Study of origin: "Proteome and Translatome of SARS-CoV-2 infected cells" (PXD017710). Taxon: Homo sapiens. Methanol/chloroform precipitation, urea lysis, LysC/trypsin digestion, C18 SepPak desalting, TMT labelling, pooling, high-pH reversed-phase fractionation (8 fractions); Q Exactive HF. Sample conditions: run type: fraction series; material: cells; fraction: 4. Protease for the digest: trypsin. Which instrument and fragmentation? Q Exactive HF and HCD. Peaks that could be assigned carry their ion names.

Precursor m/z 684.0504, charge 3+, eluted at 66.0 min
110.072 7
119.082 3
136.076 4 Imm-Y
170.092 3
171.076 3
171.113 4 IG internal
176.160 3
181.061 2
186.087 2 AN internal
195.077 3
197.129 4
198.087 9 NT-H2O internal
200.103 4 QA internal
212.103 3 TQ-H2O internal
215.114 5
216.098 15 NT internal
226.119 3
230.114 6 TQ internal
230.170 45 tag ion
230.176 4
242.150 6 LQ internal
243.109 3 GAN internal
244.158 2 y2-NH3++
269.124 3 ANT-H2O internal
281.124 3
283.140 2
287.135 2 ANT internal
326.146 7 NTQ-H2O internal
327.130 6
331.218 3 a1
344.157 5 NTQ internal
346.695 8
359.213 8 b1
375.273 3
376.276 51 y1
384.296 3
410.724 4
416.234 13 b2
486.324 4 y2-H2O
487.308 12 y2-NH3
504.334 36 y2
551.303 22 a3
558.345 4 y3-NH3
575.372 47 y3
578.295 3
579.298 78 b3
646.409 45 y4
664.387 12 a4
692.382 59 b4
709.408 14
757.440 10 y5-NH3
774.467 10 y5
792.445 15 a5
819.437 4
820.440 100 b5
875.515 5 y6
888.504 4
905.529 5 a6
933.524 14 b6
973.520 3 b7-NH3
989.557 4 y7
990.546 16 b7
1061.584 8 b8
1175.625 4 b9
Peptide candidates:
1) (+229.16)-EGYLQIGANTQAAQK(+229.16) - confident
Mods: a TMT 6/10/11-plex tag on the N-terminus and a TMT 6/10/11-plex tag on K15 | Theoretical neutral mass: 2049.1260 Da | Bond coverage: 14 of 14 | Protein: Liver carboxylesterase 1 (CES1, P23141) | Location: 524-538 | Protein's organism: Homo sapiens | Neutral mass: 2049.129 Da